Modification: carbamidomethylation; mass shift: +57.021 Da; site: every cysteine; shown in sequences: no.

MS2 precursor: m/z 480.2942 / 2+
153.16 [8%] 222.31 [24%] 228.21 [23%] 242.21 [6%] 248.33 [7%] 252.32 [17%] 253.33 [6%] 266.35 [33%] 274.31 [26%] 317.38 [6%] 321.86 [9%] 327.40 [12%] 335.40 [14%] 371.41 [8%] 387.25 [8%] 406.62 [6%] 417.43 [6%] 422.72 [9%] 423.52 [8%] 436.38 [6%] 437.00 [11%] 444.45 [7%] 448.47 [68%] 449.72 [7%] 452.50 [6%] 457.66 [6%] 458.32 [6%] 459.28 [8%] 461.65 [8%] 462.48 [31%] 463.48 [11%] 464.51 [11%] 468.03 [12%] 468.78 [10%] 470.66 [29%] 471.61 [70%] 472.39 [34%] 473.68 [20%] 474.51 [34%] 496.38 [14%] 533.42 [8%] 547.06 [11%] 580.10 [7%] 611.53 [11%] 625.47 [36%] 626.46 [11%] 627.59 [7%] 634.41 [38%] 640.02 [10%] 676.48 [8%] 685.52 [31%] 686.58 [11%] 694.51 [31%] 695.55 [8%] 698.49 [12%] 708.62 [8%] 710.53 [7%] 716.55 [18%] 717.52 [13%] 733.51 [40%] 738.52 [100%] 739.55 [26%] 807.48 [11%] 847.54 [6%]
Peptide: SK(+6)IETEIK(+6), very high
Mods: a heavy SILAC label on K2 and a heavy SILAC label on K8 | Elemental formula: C29[13C]12H74N10O15 | Calculated mass: 958.5738 Da | Precursor error: +0.1 ppm | Intensity explained: 39% | Bonds covered: 6 of 7 | Residues whose order the peaks leave open: T5-E6
Peak identities: 738.52 [y6]; 471.61 [precursor-H2O(2+)]; 625.47 [y5]; 266.35 [y2]; 694.51 [b6]; 739.55 [y6 13C]; 222.31 [b2]; 335.40 [b3]; 496.38 [y4]; 807.48 [b7]; 464.51 [b4]; 626.46 [y5 13C]; 437.00 [y7(2+)]; 676.48 [b6-H2O]; 695.55 [b6 13C]; 153.16 [y1]; 248.33 [y2-H2O]; 436.38 [a4]; 317.38 [b3-H2O]

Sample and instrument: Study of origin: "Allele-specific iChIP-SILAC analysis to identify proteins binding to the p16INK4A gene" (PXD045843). In terms of species, the sample is from Homo sapiens. The sample: strain: HCT116; material: cells; treatment: anti-FLAG immunoprecipitation (iChIP of p16INK4A locus). The digesting enzyme was trypsin. Measured on LTQ Orbitrap Velos (CID). MS2 resolution: low (0.5 m/z tolerance).